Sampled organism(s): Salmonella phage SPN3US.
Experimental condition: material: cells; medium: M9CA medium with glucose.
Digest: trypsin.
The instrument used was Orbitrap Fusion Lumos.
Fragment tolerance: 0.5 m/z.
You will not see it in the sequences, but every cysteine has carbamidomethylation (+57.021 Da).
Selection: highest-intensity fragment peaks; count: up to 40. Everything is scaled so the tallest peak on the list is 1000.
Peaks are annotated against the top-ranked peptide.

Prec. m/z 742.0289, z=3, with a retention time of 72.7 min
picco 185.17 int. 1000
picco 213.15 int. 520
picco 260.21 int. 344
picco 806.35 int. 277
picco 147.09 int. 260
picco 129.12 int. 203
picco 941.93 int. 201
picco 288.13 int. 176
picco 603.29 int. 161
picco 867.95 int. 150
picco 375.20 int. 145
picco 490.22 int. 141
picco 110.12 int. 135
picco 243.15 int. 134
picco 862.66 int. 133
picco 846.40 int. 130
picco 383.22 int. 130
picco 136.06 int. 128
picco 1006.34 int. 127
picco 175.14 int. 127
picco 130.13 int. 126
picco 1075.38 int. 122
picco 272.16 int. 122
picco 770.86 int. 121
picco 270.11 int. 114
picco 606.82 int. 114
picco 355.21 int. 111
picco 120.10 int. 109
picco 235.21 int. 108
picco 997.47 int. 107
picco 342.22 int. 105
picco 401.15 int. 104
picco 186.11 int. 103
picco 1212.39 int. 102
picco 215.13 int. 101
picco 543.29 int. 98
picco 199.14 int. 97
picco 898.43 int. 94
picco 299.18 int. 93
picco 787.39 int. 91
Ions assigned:
147.09 y1
260.21 y2
375.20 y3
490.22 y4
603.29 y5
846.40 y8
1075.38 y10
1212.39 y11
606.82 y11²⁺
770.86 y14²⁺
806.35 y15²⁺
898.43 y17²⁺
941.93 y18²⁺
1006.34 y19²⁺
213.15 b2
342.22 b3
215.13 b4²⁺
867.95 b17²⁺
129.12 y1-H2O
243.15 y2-NH3
997.47 y19-H2O²⁺
185.17 a2
110.12 imm H
Interpretation: VLESAIANAE[+14.0157]HNDGADIDDLK, very likely, 85%; alternatively something unlisted, long shot, 15%
Formula: C93H150N26O37
Monoisotopic mass: 2223.0655 Da
Error: -0.3 ppm
Explained intensity: 71%
Backbone bonds with an ion: 13 of 20
Neutral mass: 2223.065 Da
Stretches of unproven order: V1-L2, A5-I6, N8-E10, N12-D13, G14-D16